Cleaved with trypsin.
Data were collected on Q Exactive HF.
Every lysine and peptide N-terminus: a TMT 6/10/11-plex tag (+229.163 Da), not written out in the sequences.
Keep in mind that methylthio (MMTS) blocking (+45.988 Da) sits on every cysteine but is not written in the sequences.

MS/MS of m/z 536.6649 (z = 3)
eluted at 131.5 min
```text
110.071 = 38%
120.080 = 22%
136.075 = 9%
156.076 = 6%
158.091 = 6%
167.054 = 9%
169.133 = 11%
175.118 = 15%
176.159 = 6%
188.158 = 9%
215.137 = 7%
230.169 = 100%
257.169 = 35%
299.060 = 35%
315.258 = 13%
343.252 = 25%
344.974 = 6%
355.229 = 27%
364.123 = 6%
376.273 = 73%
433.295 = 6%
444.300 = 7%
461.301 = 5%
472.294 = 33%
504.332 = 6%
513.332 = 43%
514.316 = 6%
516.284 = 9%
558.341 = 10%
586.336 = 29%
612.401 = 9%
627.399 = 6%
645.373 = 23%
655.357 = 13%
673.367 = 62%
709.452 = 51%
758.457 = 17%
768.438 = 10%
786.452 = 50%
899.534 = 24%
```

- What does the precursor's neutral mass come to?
  1606.973 Da; that is (m/z − 1.00728) times 3.

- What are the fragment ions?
  imm(H)	110.07
intact tag	230.17
y2^2	257.17
a1	315.26
b1	343.25
y4^2	355.23
y1	376.27
a2	444.30
b2	472.29
y2	513.33
a3	558.34
b3	586.34
y3	612.40
a4	645.37
b4-H2O	655.36
b4	673.37
y4	709.45
a5	758.46
b5-H2O	768.44
b5	786.45
b6	899.53

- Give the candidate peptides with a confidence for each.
  * LENSIIPVHK	secure

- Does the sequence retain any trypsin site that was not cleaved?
  Count: 0.

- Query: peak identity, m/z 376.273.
  The peak at m/z 376.273 comes from y1, that is, the last residue (K), charge 1+.

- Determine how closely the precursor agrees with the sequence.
  Expected m/z 536.6677; deviation -5.2 ppm.

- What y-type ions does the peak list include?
  y1, y2, y3 and y4.